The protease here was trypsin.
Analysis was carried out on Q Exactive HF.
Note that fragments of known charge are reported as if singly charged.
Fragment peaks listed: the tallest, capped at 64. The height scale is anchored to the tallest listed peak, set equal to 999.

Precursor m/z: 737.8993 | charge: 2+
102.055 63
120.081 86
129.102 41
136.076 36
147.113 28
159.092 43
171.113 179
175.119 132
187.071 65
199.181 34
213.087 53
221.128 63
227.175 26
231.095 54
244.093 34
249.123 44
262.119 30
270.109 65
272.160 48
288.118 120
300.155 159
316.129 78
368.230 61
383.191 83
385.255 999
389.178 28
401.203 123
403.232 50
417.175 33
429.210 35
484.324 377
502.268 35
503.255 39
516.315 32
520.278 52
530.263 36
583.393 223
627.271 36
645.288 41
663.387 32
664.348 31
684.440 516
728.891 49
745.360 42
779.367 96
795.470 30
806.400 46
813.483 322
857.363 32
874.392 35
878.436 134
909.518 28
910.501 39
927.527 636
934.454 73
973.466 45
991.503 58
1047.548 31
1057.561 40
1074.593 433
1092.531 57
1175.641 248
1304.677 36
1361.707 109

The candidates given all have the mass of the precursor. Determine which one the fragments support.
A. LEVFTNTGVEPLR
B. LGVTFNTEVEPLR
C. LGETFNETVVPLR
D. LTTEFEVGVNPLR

Best fit: C
The b and y ion matches total 3 for A, 5 for B, 14 for C and 3 for D.

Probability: 0.99
Assignments: imm(E) = 102.055, imm(F) = 120.081, b2+ = 171.113, y1+ = 175.119, internal GE = 187.071, internal ET-H2O = 213.087, internal TF-CO = 221.128, internal ET = 231.095, internal NE = 244.093, internal TF = 249.123, internal FN = 262.119, internal GET-H2O = 270.109, a3+ = 272.160, internal GET = 288.118, b3+ = 300.155, y3-NH3+ = 368.230, b4-H2O+ = 383.191, y3+ = 385.255, b4+ = 401.203, y4+ = 484.324, b5-H2O+ = 530.263, y5+ = 583.393, b6-NH3+ = 645.288, y6+ = 684.440, parent-H2O++ = 728.891, y7-H2O+ = 795.470, y7+ = 813.483, b8-H2O+ = 874.392, y8-H2O+ = 909.518, y8-NH3+ = 910.501, y8+ = 927.527, b9-H2O+ = 973.466, y9-NH3+ = 1057.561, y9+ = 1074.593, y10+ = 1175.641, y11+ = 1304.677, y12+ = 1361.707